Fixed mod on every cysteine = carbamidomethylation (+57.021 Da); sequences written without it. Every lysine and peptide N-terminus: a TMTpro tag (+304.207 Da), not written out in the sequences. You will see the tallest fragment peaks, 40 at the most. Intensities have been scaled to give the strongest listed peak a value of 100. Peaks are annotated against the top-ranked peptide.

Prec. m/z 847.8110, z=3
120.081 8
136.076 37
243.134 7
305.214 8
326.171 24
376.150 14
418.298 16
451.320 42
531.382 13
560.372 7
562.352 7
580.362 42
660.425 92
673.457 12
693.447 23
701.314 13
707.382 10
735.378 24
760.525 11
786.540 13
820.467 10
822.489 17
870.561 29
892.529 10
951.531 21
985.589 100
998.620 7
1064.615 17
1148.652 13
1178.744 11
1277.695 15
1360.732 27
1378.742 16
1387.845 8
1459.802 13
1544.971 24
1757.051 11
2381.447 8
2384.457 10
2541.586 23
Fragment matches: 451.32 (y1), 580.36 (y2), 693.45 (y3), 822.49 (y4), 951.53 (y5), 1064.62 (y6), 418.30 (b1), 531.38 (b2), 660.43 (b3), 870.56 (b5), 985.59 (b6), 1148.65 (b7), 1277.70 (b8), 1378.74 (b9), 562.35 (y2-H2O), 1360.73 (b9-H2O), 1459.80 (b10-H2O), 243.13 (LE internal), 326.17 (PLD internal), 136.08 (Y immonium), 305.21 (whole tag)
Best match: LLEPLDYETVIEELEK [firm]
Mods: only the fixed ones; Molecular formula: C104[13C]14H191N19[15N]4O37; Calculated mass: 2540.4122 Da; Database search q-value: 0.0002; Protein's organism: Rattus norvegicus; Observed mass: 2540.411 Da

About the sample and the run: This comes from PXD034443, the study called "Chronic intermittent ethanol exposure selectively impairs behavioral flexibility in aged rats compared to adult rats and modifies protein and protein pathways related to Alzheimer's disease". The sample material stems from Rattus norvegicus. Conditions of this sample: material: hippocampus; time: aged (70 weeks old at start); tmt mix: ethanol gavage and water gavage rats; fraction: 21. The protease used was trypsin. Recorded on Q Exactive HF.